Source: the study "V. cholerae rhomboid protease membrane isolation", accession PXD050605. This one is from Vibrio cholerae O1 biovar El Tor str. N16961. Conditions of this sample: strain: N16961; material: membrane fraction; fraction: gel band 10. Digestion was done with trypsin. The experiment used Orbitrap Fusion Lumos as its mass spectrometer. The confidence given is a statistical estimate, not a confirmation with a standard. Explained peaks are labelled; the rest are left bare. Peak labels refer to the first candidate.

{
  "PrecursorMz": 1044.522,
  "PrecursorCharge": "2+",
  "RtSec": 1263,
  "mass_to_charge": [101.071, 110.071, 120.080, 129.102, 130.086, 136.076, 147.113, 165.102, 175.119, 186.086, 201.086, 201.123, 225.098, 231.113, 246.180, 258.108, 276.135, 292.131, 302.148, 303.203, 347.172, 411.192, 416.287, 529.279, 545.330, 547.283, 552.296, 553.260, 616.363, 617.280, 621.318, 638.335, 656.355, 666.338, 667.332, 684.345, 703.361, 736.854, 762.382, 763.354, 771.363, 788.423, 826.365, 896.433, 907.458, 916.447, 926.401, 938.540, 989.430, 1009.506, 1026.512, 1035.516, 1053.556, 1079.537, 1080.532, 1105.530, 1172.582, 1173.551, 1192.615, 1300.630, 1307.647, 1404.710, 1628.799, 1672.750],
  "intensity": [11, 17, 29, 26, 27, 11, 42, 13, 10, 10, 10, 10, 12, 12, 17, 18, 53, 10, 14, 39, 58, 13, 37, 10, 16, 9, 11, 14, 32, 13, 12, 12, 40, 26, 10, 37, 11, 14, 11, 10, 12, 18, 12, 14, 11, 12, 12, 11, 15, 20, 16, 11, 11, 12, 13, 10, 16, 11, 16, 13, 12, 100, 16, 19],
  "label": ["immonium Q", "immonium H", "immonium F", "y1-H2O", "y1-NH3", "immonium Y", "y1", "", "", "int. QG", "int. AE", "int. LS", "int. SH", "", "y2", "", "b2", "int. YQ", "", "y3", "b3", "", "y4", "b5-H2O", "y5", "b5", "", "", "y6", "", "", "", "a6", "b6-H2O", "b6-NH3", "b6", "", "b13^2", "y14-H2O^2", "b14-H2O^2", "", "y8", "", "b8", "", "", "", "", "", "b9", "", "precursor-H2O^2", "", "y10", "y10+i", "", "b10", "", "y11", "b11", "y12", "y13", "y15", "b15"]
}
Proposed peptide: FQALSHPDLYQGDAELGVK
Chance of being right: 0.99
Molecular formula: C94H142N24O30
Calculated mass: 2087.0324 Da
Explained intensity: 76%
Bonds covered: 16 of 18
Taxon: Vibrio cholerae
Observed mass: 2087.029 Da
Residues whose order the peaks leave open: F1-Q2, G12-D13